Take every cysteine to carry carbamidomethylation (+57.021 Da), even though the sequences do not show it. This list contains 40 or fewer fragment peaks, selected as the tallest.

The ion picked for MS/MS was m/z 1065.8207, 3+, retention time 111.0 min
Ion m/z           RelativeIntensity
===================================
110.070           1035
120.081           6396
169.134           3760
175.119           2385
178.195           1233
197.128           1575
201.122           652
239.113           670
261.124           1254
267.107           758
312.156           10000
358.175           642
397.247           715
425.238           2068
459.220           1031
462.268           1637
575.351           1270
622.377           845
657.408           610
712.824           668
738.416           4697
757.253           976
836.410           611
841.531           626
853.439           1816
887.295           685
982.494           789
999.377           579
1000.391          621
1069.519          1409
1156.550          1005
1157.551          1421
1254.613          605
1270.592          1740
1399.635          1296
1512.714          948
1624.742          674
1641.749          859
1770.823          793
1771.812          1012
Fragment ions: 175.119 (y1) | 462.268 (y4) | 575.351 (y5) | 738.416 (y6) | 853.439 (y7) | 982.494 (y8) | 1069.519 (y9) | 1156.550 (y10) | 1270.592 (y11) | 1399.635 (y12) | 1512.714 (y13) | 1641.749 (y14) | 261.124 (b2) | 358.175 (b3) | 836.410 (y7-17) | 1624.742 (y14-17) | 169.134 (int(PV-28)) | 197.128 (int(PV)) | 201.122 (int(LS)) | 239.113 (int(TH)) | 267.107 (int(HE)) | 312.156 (int(PVD)) | 425.238 (int(PVDL)) | 110.070 (H immonium) | 120.081 (F immonium) | 1157.551 (y10 isotope)
Proposed sequence: (ac)-AFPVDLLDNCTHEELENSSEDYLSSLR [secure]
PTMs: acetylation on the N-terminus
Molecular formula: C136H207N35O52S
Theoretical neutral mass: 3194.4350 Da
Precursor mass error: +1.6 ppm
Matched intensity: 82%
Cleavages seen: 14 of 26
Source protein: Soluble lamin-associated protein of 75 kDa (Fam169a, Q5XG69)
Residues: 2-28
Taxon: Mus musculus
Observed mass: 3194.440 Da
Stretches of unproven order: A1-F2, V4-E13, S24-L26

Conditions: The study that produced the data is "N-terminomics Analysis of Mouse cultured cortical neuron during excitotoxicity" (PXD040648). Sample organism: Mus musculus. The study asks which neuronal proteins are proteolytically processed during glutamate-induced excitotoxicity, using N-terminomics (TAILS) on cultured mouse cortical neurons. Untreated neurons and neurons treated with 100 µM glutamate, with or without 20 µM calpeptin, for 30 or 240 min were differentially dimethyl-labelled and combined 1:1, in three biological replicates. These runs appear to be fractions of a calpeptin plus glutamate, 240 min, replicate 3 mix. RIPA lysates, acetone precipitation, reduction/alkylation, light/heavy formaldehyde dimethylation, 1:1 mixing, trypsin digestion, polyglycerol-aldehyde negative selection of N-terminal peptides (TAILS), SDB-RPS desalting, fractionation, LC-MS/MS on LTQ-Orbitrap. Conditions of this sample: strain: C57BL/6; material: primary cortical neurons (embryonic, 7 days in vitro); medium: neurobasal medium with B27; extract: N-terminal peptide enrichment (TAILS); fraction: fraction 1. Digestion of the proteins employed trypsin. Setup: LTQ Orbitrap, HCD.